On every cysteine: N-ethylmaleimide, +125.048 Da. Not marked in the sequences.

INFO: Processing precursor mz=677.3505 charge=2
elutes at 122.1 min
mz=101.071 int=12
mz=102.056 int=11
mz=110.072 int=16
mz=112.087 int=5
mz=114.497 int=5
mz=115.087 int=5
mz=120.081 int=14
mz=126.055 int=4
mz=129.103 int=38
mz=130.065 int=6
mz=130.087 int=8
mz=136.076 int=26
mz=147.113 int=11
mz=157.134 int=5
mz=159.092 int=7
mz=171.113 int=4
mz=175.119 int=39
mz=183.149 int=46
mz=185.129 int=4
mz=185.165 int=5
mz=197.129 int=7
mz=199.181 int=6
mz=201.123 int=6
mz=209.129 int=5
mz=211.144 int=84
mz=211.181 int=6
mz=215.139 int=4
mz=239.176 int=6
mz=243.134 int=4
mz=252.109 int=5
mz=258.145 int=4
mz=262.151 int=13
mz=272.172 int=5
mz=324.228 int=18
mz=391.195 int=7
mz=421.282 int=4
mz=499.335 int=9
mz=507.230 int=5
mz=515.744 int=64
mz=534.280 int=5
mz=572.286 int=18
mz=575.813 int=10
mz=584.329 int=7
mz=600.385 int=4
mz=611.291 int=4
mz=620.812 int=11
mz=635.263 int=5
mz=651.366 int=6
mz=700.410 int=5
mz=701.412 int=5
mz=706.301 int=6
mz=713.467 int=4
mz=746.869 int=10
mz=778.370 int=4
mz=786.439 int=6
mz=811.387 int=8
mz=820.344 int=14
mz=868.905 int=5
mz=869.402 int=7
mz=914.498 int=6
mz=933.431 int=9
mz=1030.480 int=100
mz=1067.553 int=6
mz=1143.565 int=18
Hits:
- LPLPINAEDESR	90%
Intensity explained: 58% | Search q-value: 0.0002 | Protein match: E3 ubiquitin-protein ligase Ubr3 (Ubr3, Q9W3M3) | Protein's organism: Drosophila melanogaster | Order not shown by the fragments: E8-D9
Peak assignments:
mz=101.071 int=12 unknown
mz=102.056 int=11 imm. E
mz=110.072 int=16 unknown
mz=112.087 int=5 imm. R-NH3
mz=114.497 int=5 unknown
mz=115.087 int=5 unknown
mz=120.081 int=14 unknown
mz=126.055 int=4 unknown
mz=129.103 int=38 unknown
mz=130.065 int=6 unknown
mz=130.087 int=8 unknown
mz=136.076 int=26 unknown
mz=147.113 int=11 unknown
mz=157.134 int=5 unknown
mz=159.092 int=7 unknown
mz=171.113 int=4 unknown
mz=175.119 int=39 y1+
mz=183.149 int=46 a2+
mz=185.129 int=4 unknown
mz=185.165 int=5 unknown
mz=197.129 int=7 unknown
mz=199.181 int=6 unknown
mz=201.123 int=6 unknown
mz=209.129 int=5 unknown
mz=211.144 int=84 b2+
mz=211.181 int=6 unknown
mz=215.139 int=4 unknown
mz=239.176 int=6 unknown
mz=243.134 int=4 unknown
mz=252.109 int=5 unknown
mz=258.145 int=4 unknown
mz=262.151 int=13 y2+
mz=272.172 int=5 unknown
mz=324.228 int=18 b3+
mz=391.195 int=7 y3+
mz=421.282 int=4 b4+
mz=499.335 int=9 unknown
mz=507.230 int=5 y9-NH3++
mz=515.744 int=64 y9++
mz=534.280 int=5 unknown
mz=572.286 int=18 y10++
mz=575.813 int=10 unknown
mz=584.329 int=7 unknown
mz=600.385 int=4 unknown
mz=611.291 int=4 unknown
mz=620.812 int=11 y11++
mz=635.263 int=5 y5+
mz=651.366 int=6 unknown
mz=700.410 int=5 unknown
mz=701.412 int=5 unknown
mz=706.301 int=6 y6+
mz=713.467 int=4 unknown
mz=746.869 int=10 unknown
mz=778.370 int=4 unknown
mz=786.439 int=6 unknown
mz=811.387 int=8 unknown
mz=820.344 int=14 y7+
mz=868.905 int=5 unknown
mz=869.402 int=7 unknown
mz=914.498 int=6 unknown
mz=933.431 int=9 y8+
mz=1030.480 int=100 y9+
mz=1067.553 int=6 unknown
mz=1143.565 int=18 y10+

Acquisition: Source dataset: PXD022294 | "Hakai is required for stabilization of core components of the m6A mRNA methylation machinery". Origin (species): Drosophila melanogaster. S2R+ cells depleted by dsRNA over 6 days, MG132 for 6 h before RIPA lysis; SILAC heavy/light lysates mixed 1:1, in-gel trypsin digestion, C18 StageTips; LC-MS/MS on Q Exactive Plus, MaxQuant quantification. Sample details: strain: S2R+; material: cells; genotype: control knockdown (lacZ dsRNA). Proteolysis was carried out with trypsin. Instrument: Q Exactive Plus, HCD.